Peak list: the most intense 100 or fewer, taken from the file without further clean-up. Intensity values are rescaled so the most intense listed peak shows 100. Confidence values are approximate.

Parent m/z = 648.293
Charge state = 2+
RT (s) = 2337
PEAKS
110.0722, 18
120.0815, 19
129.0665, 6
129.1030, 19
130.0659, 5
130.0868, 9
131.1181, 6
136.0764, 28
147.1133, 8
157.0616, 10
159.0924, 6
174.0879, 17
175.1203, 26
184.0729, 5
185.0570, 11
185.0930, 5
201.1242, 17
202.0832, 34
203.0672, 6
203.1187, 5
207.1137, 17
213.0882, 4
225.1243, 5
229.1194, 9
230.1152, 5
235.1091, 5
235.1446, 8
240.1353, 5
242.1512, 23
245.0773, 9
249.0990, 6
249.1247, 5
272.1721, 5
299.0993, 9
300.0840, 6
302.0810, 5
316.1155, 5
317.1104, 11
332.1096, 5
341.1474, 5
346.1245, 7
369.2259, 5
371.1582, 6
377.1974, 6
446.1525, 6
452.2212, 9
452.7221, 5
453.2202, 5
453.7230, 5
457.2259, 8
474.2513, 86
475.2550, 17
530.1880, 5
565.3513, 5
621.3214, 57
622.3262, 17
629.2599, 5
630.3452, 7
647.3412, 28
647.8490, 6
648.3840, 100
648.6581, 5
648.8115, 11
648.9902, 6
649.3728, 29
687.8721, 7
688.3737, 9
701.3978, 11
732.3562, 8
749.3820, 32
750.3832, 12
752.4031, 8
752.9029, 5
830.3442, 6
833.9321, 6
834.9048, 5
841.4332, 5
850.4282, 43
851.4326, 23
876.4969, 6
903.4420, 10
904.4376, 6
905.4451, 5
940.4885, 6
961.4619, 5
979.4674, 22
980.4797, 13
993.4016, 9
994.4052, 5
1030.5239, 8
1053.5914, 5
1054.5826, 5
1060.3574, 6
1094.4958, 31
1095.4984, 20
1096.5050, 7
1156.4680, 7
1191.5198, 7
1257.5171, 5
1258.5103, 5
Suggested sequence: NSN(+0.98)ETQFPAMR
Probability: 0.99
Modified residues: deamidation on N3; Elemental formula: C53H82N16O20S; Theoretical neutral mass: 1294.5612 Da; Intensity explained: 46%; Bonds covered: 8 of 10; Protein match: Disintegrin and metalloproteinase domain-containing protein 21 (ADAM21, Q9UKJ8); Protein positions: 162-172; Neutral mass: 1294.571 Da; Order not shown by the fragments: N1-S2, A9-M10
Fragment assignments: 474.25: y4 | 621.32: y5 | 850.43: y7 | 202.08: b2 | 749.38: y6 | 1094.50: y9 | 175.12: y1 | 851.43: y7 13C | 979.47: y8 | 1095.50: y9 13C | 120.08: imm F | 475.26: y4 13C | 174.09: a2 | 622.33: y5 13C | 750.38: y6 13C | 317.11: b3 | 185.06: b2-NH3 | 245.08: internal-N(+0.98)E | 299.10: b3-H2O | 732.36: y6-NH3 | 457.23: y4-NH3 | 1096.51: y9 13C2 | 346.12: internal-N(+0.98)ET | 446.15: b4 | 377.20: y3 | 203.07: internal-SN(+0.98) | 300.08: b3-NH3 | 961.46: y8-H2O | 332.11: internal-SN(+0.98)E | 230.12: internal-TQ | 184.07: b2-H2O

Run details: The sample was taken from Homo sapiens. For these spectra the fragmentation method was HCD.